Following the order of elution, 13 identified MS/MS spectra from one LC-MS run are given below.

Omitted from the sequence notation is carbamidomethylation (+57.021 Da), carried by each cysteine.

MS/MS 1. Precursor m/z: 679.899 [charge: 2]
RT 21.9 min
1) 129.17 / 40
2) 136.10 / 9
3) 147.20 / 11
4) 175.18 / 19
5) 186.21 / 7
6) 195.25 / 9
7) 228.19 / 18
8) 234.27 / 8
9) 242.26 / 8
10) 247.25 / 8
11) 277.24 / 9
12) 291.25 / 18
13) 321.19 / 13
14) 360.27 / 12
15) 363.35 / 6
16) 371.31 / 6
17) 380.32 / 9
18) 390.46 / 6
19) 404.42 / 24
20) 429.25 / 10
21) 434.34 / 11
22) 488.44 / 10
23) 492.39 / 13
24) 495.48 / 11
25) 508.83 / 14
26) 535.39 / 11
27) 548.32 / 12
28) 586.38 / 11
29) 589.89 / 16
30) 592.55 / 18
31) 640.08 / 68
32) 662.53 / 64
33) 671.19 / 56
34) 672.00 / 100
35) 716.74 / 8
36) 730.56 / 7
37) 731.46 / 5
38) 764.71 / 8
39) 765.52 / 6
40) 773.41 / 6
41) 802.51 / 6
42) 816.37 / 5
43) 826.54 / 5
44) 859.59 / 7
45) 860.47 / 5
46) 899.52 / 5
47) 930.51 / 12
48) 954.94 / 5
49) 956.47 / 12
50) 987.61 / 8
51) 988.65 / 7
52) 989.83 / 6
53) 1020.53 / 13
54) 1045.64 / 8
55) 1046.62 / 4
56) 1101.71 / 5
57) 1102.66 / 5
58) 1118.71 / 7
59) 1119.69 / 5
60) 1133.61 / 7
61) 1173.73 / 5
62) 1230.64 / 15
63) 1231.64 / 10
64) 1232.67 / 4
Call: KEISKIPSLSEK [very likely, 90%]
From protein: Small ribosomal subunit protein uS14c (rps14, P56804)
Position in protein: 29-40
Measured neutral mass: 1357.783 Da
Fragment assignments:
m/z 129.17: y1-H2O
m/z 147.20: y1
m/z 363.35: y3
m/z 371.31: b3
m/z 586.38: b5
m/z 671.19: prec-H2O^2
m/z 773.41: y7
m/z 1101.71: y10
m/z 1230.64: y11
m/z 1231.64: y11 isotope

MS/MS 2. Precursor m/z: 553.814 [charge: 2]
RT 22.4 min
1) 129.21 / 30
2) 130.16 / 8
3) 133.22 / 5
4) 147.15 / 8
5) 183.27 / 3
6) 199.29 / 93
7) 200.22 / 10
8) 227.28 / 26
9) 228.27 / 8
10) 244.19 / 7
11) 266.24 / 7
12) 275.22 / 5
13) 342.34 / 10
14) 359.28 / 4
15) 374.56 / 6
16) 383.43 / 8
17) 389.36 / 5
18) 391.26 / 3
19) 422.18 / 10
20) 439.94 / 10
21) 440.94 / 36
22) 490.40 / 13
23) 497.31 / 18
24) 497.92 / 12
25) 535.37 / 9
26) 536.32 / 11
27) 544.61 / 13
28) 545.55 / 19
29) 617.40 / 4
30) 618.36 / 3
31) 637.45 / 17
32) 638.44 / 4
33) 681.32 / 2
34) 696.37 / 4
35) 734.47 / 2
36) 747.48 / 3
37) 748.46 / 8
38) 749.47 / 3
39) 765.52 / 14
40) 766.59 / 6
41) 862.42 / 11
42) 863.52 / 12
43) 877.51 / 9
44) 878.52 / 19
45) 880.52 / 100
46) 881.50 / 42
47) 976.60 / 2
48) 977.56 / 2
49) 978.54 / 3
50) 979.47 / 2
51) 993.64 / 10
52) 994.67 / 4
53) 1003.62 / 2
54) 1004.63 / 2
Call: LIDQFTNKK [near certain, 99%]
Measured neutral mass: 1105.613 Da
Fragment assignments:
m/z 129.21: y1-H2O
m/z 147.15: y1
m/z 199.29: a2
m/z 227.28: b2
m/z 275.22: y2
m/z 342.34: b3
m/z 383.43: y6^2
m/z 389.36: y3
m/z 440.94: y7^2
m/z 490.40: y4
m/z 497.31: y8^2
m/z 617.40: b5
m/z 637.45: y5
m/z 638.44: y5 isotope
m/z 747.48: y6-H2O
m/z 748.46: y6-NH3
m/z 749.47: y6-NH3 isotope
m/z 765.52: y6
m/z 766.59: y6 isotope
m/z 863.52: y7-NH3
m/z 880.52: y7
m/z 881.50: y7 isotope
m/z 976.60: y8-NH3
m/z 993.64: y8
m/z 994.67: y8 isotope

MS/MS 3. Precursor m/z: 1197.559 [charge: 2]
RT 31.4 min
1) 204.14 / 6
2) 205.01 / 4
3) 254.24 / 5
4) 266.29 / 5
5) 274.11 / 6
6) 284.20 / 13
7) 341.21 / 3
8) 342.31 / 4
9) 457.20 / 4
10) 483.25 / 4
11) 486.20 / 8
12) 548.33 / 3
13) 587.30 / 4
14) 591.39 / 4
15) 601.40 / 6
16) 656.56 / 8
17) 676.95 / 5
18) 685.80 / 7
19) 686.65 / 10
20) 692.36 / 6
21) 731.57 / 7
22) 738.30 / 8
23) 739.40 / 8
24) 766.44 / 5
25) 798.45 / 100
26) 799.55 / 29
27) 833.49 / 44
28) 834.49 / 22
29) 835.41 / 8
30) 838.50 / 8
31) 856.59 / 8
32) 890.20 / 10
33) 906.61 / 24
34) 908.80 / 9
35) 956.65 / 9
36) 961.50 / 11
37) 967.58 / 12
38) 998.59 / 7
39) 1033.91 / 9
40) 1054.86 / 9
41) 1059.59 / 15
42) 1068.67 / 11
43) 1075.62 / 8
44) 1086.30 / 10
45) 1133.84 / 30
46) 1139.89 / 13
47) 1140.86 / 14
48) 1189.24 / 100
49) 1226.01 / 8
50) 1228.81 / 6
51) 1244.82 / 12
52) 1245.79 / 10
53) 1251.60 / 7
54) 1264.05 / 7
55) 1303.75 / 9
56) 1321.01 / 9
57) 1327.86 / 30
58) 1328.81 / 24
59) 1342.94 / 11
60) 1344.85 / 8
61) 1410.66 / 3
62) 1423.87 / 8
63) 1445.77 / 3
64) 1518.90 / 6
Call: DGTISVASAFSGHQQAVHDSDHK [very likely, 90%]
From protein: Guanosine deaminase (GSDA, Q94BU8)
Position in protein: 10-32
Measured neutral mass: 2393.103 Da
Fragment assignments:
m/z 266.29: y2-H2O
m/z 274.11: b3
m/z 284.20: y2
m/z 457.20: b5-NH3
m/z 486.20: y4
m/z 601.40: y5
m/z 731.57: b8
m/z 738.30: y6
m/z 998.59: b20^2
m/z 1075.62: b12-H2O
m/z 1445.77: y13

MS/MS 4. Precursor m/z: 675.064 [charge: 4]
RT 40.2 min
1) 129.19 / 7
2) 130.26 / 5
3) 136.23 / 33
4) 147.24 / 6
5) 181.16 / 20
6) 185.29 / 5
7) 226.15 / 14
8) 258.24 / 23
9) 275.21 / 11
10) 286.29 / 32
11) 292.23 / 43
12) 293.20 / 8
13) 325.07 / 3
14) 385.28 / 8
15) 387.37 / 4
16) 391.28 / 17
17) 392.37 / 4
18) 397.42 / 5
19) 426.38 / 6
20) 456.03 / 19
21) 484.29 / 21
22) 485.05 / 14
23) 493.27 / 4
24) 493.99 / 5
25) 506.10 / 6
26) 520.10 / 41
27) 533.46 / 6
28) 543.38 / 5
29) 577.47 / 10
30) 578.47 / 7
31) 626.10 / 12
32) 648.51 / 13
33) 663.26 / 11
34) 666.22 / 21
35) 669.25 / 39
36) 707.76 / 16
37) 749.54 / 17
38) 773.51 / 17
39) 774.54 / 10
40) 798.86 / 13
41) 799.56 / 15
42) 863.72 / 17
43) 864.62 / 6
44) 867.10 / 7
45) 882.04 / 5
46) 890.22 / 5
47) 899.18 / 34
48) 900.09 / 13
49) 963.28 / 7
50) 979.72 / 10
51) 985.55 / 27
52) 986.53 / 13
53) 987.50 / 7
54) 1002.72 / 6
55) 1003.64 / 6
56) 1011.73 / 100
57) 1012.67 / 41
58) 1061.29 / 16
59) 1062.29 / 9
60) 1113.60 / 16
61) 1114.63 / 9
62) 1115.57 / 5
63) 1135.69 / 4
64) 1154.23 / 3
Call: YQVWVPQAEVSDKQEDDEM(+15.99)EKK [near certain, 99%]
Measured neutral mass: 2696.227 Da
Fragment assignments:
m/z 129.19: y1-H2O
m/z 136.23: immonium Y
m/z 147.24: y1
m/z 258.24: y2-NH3
m/z 275.21: y2
m/z 292.23: b2
m/z 391.28: b3
m/z 392.37: b3 isotope
m/z 456.03: y7^2
m/z 520.10: y8^2
m/z 577.47: b4
m/z 648.51: y10^2 or a5
m/z 707.76: y18^3
m/z 749.54: y12^2
m/z 773.51: b6
m/z 774.54: b6 isotope
m/z 798.86: y13^2
m/z 863.72: y14^2
m/z 899.18: y15^2
m/z 963.28: y16^2
m/z 1002.72: y17-H2O^2
m/z 1011.73: y17^2
m/z 1061.29: y18^2
m/z 1154.23: y19^2

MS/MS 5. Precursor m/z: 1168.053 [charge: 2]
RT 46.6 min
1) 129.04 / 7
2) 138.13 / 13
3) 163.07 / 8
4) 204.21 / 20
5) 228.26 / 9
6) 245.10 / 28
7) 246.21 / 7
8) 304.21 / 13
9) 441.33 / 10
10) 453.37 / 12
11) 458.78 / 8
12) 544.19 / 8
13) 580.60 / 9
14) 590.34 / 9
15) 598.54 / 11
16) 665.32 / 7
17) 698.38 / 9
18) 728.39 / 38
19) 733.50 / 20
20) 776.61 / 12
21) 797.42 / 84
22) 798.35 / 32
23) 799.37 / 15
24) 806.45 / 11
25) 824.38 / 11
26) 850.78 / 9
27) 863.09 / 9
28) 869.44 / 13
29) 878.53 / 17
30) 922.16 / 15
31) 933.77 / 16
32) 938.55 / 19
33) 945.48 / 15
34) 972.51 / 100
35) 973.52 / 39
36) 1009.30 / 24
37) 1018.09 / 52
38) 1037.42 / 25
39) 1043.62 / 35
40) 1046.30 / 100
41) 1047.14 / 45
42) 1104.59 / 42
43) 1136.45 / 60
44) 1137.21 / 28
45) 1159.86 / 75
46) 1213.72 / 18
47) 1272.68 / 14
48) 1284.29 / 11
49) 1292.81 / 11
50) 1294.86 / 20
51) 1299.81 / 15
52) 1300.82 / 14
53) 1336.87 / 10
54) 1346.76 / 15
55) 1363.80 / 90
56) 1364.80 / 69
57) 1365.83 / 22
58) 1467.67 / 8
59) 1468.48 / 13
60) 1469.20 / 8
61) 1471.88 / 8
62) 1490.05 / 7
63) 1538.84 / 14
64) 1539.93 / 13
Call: RM(+15.99)HGEAVPDLGLAPGTQETNPE [near certain, 99%]
Measured neutral mass: 2334.091 Da
Fragment assignments:
m/z 129.04: a1
m/z 245.10: y2
m/z 304.21: b2
m/z 441.33: b3
m/z 590.34: b11^2
m/z 698.38: b6
m/z 797.42: b7
m/z 798.35: b7 isotope
m/z 938.55: b18^2
m/z 972.51: y9
m/z 973.52: y9 isotope
m/z 1009.30: b9
m/z 1043.62: y10
m/z 1046.30: b20^2
m/z 1104.59: b10-H2O
m/z 1213.72: y12
m/z 1292.81: b12
m/z 1346.76: b13-NH3
m/z 1363.80: b13
m/z 1364.80: b13 isotope
m/z 1490.05: a15
m/z 1538.84: y15
m/z 1539.93: y15 isotope

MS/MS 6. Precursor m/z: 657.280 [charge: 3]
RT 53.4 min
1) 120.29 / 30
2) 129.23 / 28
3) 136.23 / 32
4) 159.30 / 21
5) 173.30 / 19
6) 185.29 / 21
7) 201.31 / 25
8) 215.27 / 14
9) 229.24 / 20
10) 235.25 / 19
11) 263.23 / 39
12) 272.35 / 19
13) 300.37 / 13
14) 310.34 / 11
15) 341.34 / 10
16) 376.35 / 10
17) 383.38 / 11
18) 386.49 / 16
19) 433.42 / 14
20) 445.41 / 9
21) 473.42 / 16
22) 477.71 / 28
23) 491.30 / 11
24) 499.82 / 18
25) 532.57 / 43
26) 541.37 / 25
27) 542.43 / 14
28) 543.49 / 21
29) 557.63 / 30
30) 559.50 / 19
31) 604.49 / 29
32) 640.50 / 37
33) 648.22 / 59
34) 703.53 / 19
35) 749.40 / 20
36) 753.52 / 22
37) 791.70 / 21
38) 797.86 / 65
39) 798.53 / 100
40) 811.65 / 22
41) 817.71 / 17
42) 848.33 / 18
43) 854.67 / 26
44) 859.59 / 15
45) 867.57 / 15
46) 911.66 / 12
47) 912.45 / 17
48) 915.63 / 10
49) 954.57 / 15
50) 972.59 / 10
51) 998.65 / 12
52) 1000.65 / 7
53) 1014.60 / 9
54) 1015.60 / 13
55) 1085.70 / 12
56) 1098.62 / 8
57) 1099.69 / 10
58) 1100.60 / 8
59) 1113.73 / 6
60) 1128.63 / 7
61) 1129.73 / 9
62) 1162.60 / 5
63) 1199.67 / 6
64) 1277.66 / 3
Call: FDLPGYDDKNCGDYYK [near certain, 99%]
Measured neutral mass: 1968.818 Da
Fragment assignments:
m/z 136.23: immonium Y
m/z 235.25: a2
m/z 263.23: b2
m/z 310.34: y2
m/z 376.35: b3
m/z 473.42: y3 or b4
m/z 532.57: y13^3
m/z 749.40: y12^2 or b13^2
m/z 797.86: y13^2
m/z 854.67: y14^2
m/z 1162.60: y9
m/z 1277.66: y10

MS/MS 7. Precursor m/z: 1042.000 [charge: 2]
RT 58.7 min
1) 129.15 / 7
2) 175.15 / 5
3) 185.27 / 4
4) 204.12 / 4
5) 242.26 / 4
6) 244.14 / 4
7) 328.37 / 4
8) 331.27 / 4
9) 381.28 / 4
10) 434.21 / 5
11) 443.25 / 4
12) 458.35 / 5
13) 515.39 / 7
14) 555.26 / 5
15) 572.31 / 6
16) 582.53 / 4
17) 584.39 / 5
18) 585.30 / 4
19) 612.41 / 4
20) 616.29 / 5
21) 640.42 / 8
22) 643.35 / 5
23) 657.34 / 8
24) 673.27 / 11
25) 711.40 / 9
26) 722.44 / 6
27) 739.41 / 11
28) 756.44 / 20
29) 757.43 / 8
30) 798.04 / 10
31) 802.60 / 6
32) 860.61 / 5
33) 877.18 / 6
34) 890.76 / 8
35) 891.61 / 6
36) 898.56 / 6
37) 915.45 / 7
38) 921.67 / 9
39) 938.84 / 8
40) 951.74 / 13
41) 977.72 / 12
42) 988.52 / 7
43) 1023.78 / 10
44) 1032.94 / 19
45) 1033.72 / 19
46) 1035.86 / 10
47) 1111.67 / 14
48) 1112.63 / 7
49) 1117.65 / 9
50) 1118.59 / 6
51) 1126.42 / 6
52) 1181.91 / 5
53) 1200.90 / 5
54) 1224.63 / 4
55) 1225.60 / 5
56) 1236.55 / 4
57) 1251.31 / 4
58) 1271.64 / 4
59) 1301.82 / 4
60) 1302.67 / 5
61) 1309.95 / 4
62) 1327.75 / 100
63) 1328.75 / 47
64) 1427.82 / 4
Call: LAEDNNVPLSDIEGTGPEGR [near certain, 99%]
Measured neutral mass: 2081.985 Da
Fragment assignments:
m/z 175.15: y1
m/z 185.27: b2
m/z 458.35: y4
m/z 616.29: y6
m/z 640.42: b6-NH3
m/z 657.34: b6
m/z 673.27: y7
m/z 739.41: b7-NH3
m/z 756.44: b7
m/z 757.43: b7 isotope
m/z 802.60: y8
m/z 898.56: y9-NH3
m/z 915.45: y9
m/z 1032.94: prec-H2O^2
m/z 1117.65: y11
m/z 1118.59: y11 isotope
m/z 1327.75: y13
m/z 1328.75: y13 isotope

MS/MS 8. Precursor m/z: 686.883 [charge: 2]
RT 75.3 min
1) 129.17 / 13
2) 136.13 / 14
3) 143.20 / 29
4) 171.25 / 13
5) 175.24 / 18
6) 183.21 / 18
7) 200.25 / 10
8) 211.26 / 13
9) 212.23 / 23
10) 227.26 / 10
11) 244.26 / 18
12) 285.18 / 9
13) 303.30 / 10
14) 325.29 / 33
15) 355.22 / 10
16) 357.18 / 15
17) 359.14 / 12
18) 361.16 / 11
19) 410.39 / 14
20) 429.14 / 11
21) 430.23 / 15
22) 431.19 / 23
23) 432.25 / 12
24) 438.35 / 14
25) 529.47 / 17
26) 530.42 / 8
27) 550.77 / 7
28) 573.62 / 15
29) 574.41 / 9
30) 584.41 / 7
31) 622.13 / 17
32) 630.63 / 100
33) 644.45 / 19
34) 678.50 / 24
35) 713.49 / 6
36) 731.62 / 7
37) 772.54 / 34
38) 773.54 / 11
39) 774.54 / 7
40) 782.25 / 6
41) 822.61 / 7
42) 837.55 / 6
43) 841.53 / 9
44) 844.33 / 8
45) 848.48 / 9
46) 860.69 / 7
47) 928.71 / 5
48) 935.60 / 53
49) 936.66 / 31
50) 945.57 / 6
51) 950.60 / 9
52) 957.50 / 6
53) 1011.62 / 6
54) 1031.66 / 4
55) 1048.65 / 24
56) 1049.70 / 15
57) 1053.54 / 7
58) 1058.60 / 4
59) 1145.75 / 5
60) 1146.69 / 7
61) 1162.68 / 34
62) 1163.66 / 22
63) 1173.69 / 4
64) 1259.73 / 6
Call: LPNLYQDLLQR [near certain, 99%]
Measured neutral mass: 1371.751 Da
Fragment assignments:
m/z 136.13: immonium Y
m/z 175.24: y1
m/z 183.21: a2
m/z 211.26: b2
m/z 285.18: y2-H2O
m/z 303.30: y2
m/z 325.29: b3
m/z 410.39: a4
m/z 438.35: b4
m/z 529.47: y4
m/z 584.41: b5-NH3
m/z 630.63: y10^2
m/z 644.45: y5
m/z 772.54: y6
m/z 773.54: y6 isotope
m/z 935.60: y7
m/z 936.66: y7 isotope
m/z 957.50: b8
m/z 1031.66: y8-NH3
m/z 1048.65: y8
m/z 1049.70: y8 isotope
m/z 1053.54: b9-NH3
m/z 1145.75: y9-NH3
m/z 1162.68: y9
m/z 1163.66: y9 isotope
m/z 1259.73: y10

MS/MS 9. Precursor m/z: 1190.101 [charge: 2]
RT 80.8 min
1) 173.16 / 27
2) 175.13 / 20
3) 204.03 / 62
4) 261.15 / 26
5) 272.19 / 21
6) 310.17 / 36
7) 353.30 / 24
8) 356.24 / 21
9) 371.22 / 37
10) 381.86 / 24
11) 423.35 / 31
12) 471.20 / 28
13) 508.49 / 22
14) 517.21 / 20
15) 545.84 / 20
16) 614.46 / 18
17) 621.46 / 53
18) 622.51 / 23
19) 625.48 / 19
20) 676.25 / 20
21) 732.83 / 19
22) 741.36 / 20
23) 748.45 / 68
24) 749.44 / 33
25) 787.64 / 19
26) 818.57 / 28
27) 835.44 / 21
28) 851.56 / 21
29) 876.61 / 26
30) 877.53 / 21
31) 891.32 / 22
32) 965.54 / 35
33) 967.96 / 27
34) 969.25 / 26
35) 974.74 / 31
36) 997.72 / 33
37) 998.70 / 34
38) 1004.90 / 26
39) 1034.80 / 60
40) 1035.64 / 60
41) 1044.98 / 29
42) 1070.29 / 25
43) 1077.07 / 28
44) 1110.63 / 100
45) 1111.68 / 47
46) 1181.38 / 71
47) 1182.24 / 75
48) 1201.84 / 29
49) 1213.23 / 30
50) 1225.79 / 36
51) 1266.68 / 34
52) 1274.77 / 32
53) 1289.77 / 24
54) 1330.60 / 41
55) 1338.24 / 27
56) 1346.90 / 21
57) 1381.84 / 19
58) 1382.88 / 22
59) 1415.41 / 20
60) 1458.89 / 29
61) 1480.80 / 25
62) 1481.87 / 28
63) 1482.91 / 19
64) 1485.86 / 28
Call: EIQVWKDVDGVLTCDPTIYK [very likely, 90%]
From protein: Aspartokinase 1, chloroplastic (AK1, Q9LYU8)
Position in protein: 307-326
Measured neutral mass: 2378.187 Da
Fragment assignments:
m/z 310.17: y2
m/z 353.30: b3-H2O
m/z 371.22: b3
m/z 423.35: y3
m/z 621.46: y5
m/z 622.51: y5 isotope
m/z 997.72: y8
m/z 998.70: b8
m/z 1110.63: y9
m/z 1111.68: y9 isotope
m/z 1181.38: prec-H2O^2
m/z 1266.68: y11
m/z 1381.84: y12
m/z 1382.88: b12
m/z 1480.80: y13
m/z 1481.87: y13 isotope

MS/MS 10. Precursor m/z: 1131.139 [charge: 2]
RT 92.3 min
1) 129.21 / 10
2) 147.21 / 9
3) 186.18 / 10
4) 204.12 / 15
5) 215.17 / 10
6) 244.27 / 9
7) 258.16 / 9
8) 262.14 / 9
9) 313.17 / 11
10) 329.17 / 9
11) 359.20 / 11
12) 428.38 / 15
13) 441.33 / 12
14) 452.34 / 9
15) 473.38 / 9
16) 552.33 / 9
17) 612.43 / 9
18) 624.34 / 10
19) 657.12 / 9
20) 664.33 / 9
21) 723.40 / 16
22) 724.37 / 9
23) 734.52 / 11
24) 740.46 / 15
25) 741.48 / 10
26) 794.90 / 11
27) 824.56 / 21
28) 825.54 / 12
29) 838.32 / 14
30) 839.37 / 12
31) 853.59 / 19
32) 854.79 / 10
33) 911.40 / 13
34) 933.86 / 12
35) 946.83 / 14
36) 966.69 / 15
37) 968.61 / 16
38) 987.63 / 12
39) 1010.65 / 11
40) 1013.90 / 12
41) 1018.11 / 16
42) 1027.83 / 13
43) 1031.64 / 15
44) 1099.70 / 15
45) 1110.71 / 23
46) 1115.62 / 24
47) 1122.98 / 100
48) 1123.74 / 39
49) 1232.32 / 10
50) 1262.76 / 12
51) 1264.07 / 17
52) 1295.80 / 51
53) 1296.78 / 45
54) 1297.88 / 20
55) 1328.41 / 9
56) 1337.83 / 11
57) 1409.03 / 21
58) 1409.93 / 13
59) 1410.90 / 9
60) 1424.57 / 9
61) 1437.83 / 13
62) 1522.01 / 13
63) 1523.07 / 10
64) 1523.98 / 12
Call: QALQEAVILPVKFPQFFTGK [near certain, 99%]
From protein: Protein SUPPRESSOR OF K(+) TRANSPORT GROWTH DEFECT 1 (SKD1, Q9ZNT0)
Position in protein: 142-161
Measured neutral mass: 2260.263 Da
Fragment assignments:
m/z 129.21: y1-H2O
m/z 147.21: y1
m/z 186.18: y2-H2O
m/z 204.12: y2
m/z 313.17: b3
m/z 441.33: b4
m/z 452.34: y4
m/z 552.33: b5-H2O
m/z 624.34: b6-NH3
m/z 723.40: b7-NH3
m/z 724.37: b7-NH3 isotope
m/z 740.46: b7
m/z 741.48: b7 isotope
m/z 824.56: y7
m/z 853.59: b8
m/z 854.79: b8 isotope
m/z 911.40: y16^2
m/z 966.69: b9
m/z 1031.64: y18^2
m/z 1099.70: y9
m/z 1295.80: y11
m/z 1296.78: y11 isotope
m/z 1409.03: y12
m/z 1409.93: y12 isotope
m/z 1437.83: b13
m/z 1522.01: y13
m/z 1523.07: y13 isotope

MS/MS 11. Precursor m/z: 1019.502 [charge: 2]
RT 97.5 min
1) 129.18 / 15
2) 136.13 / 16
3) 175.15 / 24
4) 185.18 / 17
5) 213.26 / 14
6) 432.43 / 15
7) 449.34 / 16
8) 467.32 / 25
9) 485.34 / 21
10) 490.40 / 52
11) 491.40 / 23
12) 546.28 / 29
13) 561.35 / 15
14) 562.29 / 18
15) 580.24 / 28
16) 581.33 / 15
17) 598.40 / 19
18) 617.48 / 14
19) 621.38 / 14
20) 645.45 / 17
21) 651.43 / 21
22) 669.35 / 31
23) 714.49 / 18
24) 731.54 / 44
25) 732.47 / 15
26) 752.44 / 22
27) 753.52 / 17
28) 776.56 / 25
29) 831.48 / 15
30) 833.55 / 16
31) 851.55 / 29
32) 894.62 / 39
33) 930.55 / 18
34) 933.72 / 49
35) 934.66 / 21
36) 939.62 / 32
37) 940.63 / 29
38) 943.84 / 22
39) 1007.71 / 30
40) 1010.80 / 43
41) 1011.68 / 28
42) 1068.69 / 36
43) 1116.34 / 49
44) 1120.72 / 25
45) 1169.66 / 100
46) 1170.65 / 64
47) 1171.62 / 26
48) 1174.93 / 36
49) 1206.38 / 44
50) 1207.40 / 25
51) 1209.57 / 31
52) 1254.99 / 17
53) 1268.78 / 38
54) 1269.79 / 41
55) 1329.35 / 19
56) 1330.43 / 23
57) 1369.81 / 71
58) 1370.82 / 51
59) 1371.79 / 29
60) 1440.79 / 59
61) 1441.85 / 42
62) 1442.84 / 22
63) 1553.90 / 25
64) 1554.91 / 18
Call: DGPGGTLATVTEYMVNGSLR [near certain, 99%]
Measured neutral mass: 2036.989 Da
Fragment assignments:
m/z 136.13: immonium Y
m/z 175.15: y1
m/z 432.43: y4
m/z 467.32: b6-H2O
m/z 485.34: b6
m/z 546.28: y5
m/z 580.24: b7-H2O
m/z 598.40: b7
m/z 645.45: y6
m/z 651.43: b8-H2O
m/z 669.35: b8
m/z 752.44: b9-H2O
m/z 776.56: y7
m/z 851.55: b10-H2O
m/z 933.72: y18^2
m/z 939.62: y8
m/z 1010.80: prec-H2O^2
m/z 1068.69: y9
m/z 1169.66: y10
m/z 1170.65: y10 isotope
m/z 1268.78: y11
m/z 1369.81: y12
m/z 1370.82: y12 isotope
m/z 1440.79: y13
m/z 1441.85: y13 isotope
m/z 1553.90: y14
m/z 1554.91: y14 isotope

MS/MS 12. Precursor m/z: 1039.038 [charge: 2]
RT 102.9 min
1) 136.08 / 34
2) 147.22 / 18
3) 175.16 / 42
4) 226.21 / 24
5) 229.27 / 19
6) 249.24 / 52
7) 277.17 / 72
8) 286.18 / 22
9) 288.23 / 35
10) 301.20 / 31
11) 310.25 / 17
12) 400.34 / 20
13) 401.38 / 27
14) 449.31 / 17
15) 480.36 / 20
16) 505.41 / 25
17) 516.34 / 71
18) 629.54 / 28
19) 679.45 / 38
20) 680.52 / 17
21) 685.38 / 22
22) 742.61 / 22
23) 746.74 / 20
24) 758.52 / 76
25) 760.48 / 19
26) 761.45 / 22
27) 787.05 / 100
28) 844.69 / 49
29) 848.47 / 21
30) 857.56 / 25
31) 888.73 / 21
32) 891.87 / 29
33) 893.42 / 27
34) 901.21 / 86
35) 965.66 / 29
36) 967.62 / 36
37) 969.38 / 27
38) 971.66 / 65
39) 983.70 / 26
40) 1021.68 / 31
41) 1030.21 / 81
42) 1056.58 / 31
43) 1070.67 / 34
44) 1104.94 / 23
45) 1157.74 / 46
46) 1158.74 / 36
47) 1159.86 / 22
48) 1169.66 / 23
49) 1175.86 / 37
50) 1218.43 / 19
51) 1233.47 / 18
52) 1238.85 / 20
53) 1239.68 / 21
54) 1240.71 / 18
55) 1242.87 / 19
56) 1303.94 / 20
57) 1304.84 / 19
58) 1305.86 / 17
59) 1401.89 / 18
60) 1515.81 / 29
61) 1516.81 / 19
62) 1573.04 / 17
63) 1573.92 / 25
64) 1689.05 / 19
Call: YIIDGPNM(+15.99)SVNDIIDILR [near certain, 99%]
Measured neutral mass: 2076.061 Da
Fragment assignments:
m/z 175.16: y1
m/z 249.24: a2
m/z 277.17: b2
m/z 288.23: y2
m/z 401.38: y3
m/z 505.41: b4
m/z 516.34: y4
m/z 629.54: y5
m/z 742.61: y6
m/z 758.52: y13^2
m/z 787.05: y14^2
m/z 844.69: y15^2
m/z 857.56: y7
m/z 901.21: y16^2
m/z 971.66: y8
m/z 1030.21: prec-H2O^2
m/z 1070.67: y9
m/z 1157.74: y10
m/z 1158.74: y10 isotope
m/z 1515.81: y13
m/z 1516.81: y13 isotope
m/z 1573.04: y14

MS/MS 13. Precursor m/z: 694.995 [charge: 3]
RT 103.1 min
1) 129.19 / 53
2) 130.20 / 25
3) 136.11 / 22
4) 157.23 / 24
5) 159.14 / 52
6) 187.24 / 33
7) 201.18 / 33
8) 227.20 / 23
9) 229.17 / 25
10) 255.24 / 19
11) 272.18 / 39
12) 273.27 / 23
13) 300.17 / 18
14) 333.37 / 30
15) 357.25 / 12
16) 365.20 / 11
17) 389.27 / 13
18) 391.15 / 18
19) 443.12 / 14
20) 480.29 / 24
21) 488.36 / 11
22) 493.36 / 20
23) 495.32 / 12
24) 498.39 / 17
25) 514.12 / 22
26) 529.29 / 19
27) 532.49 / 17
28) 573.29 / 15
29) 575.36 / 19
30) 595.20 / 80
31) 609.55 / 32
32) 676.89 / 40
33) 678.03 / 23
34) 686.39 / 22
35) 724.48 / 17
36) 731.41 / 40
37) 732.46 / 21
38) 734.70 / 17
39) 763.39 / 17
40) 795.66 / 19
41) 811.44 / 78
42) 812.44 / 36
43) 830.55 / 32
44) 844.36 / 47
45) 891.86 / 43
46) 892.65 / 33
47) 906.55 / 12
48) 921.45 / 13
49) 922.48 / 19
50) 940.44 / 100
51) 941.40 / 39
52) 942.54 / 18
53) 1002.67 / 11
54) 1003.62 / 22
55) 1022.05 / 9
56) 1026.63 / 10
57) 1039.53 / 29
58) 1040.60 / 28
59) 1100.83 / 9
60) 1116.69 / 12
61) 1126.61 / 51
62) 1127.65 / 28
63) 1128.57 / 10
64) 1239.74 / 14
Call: GVDCDIALLSVESEDFWK [near certain, 99%]
Measured neutral mass: 2081.963 Da
Fragment assignments:
m/z 129.19: a2 or y1-H2O
m/z 157.23: b2
m/z 159.14: immonium W
m/z 272.18: b3
m/z 333.37: y2
m/z 480.29: y3
m/z 529.29: b5-H2O
m/z 595.20: y4
m/z 676.89: y11^2
m/z 724.48: y5
m/z 731.41: b7
m/z 732.46: b7 isotope
m/z 811.44: y6
m/z 812.44: y6 isotope
m/z 844.36: b8
m/z 906.55: y15^2
m/z 922.48: y7-H2O
m/z 940.44: y7
m/z 941.40: y7 isotope
m/z 1039.53: y8
m/z 1126.61: y9
m/z 1127.65: y9 isotope
m/z 1239.74: y10

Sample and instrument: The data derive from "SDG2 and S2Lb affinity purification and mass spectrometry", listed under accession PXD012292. Taxonomy: Arabidopsis thaliana. Affinity purification-mass spectrometry was used to identify proteins interacting with the Arabidopsis histone H3K4 methyltransferase SDG2 and the COMPASS-like subunit S2Lb. Immunoprecipitates from myc-SDG2 and S2Lb-GFP expressing seedlings were compared with wild-type seedling controls across biological replicates. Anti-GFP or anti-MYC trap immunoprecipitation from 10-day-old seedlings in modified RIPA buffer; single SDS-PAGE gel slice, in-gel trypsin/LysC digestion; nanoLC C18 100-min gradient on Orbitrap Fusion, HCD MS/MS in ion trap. Digestion: trypsin. Data were collected on Orbitrap Fusion. Fragment masses are of low resolution, good to about 0.5 m/z.